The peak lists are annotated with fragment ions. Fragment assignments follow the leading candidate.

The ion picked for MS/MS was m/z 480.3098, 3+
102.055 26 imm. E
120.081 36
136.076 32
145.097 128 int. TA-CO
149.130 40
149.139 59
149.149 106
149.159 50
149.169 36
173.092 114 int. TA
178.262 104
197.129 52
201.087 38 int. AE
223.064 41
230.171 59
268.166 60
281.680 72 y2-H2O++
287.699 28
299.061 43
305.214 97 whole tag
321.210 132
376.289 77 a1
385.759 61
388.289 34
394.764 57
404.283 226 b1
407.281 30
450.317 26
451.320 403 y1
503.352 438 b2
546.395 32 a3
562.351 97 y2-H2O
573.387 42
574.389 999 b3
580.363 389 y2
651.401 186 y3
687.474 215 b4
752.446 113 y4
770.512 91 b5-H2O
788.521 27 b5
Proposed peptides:
- (tmtpro)-VVAITAEK(tmtpro) | 0.99
Elemental formula: C53[13C]14H117N11[15N]4O18
Theoretical neutral mass: 1437.9052 Da
Precursor mass error: +1.6 ppm
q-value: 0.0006
Neutral mass: 1437.908 Da
Stretches of unproven order: none

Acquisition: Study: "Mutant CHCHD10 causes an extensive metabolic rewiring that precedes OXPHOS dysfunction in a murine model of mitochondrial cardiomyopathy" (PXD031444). The analysed material came from Mus musculus. Recorded for this sample: material: heart. The proteins were cleaved with trypsin. The instrument in this experiment was Orbitrap Fusion Lumos; ions were fragmented by HCD.